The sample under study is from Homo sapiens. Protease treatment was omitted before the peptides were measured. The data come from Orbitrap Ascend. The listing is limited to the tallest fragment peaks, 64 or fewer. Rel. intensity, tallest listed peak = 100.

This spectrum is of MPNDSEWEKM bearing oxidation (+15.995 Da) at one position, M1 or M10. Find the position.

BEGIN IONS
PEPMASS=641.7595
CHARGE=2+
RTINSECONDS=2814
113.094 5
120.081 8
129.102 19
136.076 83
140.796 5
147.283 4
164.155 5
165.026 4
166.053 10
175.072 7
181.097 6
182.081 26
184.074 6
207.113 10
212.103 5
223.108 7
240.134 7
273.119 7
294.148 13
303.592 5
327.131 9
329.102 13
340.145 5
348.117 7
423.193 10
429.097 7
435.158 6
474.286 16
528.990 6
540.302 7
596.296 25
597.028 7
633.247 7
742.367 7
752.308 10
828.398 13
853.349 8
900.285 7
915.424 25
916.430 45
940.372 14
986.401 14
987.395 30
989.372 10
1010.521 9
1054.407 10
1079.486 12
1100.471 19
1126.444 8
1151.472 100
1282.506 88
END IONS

The peptide is MPNDSEWEKM[Oxidation]; the site is M10. Localization to M10 is in line with y2 at 294.148, y7 at 940.372 and y9 at 1151.472; localization to M1 is not.

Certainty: 99%
Assigned peaks: y1 (166.053); y2 (294.148); y3 (423.193); y7 (940.372); y8 (1054.407); y9 (1151.472); b8 (989.372); p-NH3 2+ (633.247); p (1282.506); int PND (327.131)